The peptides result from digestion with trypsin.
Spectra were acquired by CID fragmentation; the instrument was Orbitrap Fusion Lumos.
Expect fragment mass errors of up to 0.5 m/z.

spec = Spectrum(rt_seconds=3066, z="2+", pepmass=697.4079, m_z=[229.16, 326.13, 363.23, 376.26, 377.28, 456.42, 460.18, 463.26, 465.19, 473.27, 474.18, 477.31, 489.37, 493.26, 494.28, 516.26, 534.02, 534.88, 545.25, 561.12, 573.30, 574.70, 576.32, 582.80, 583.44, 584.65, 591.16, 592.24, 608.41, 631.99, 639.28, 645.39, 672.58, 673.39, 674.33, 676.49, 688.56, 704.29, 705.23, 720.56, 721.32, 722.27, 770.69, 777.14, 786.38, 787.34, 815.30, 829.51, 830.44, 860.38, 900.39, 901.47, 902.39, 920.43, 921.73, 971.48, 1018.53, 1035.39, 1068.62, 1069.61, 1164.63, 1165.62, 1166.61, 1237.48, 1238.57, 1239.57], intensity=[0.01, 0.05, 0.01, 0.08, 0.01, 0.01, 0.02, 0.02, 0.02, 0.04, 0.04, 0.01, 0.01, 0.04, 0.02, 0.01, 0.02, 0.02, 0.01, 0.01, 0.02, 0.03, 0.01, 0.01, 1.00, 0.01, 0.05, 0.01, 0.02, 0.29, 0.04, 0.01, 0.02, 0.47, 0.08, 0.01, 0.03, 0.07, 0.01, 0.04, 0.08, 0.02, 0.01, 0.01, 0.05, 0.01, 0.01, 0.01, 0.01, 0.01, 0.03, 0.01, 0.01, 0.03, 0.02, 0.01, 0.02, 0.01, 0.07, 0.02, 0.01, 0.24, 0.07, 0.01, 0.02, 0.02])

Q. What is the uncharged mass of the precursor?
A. 1392.801 Da, the result of (m/z minus 1.00728) times 2.

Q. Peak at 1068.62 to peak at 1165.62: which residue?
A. The separation is 97.00, consistent with proline (P) at residue mass 97.05.

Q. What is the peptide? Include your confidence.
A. MPPPANLPSLK[+229.1629]
Confidence: 0.99
Other possibilities: none close

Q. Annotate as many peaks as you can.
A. [(583.44, "y9++"), (673.39, "y4"), (631.99, "y10++"), (1165.62, "y9"), (376.26, "y1"), (721.32, "b7"), (674.33, "y4 13C"), (704.29, "b7-NH3"), (1068.62, "y8"), (1166.61, "y9 13C"), (591.16, "b6-NH3"), (326.13, "b3"), (786.38, "y5"), (900.39, "y6"), (688.56, "precursor-H2O++"), (608.41, "b6"), (722.27, "b7 13C"), (1069.61, "y8 13C"), (901.47, "y6 13C"), (705.23, "b7-NH3 13C"), (377.28, "y1 13C"), (787.34, "y5 13C"), (592.24, "b6-NH3 13C")]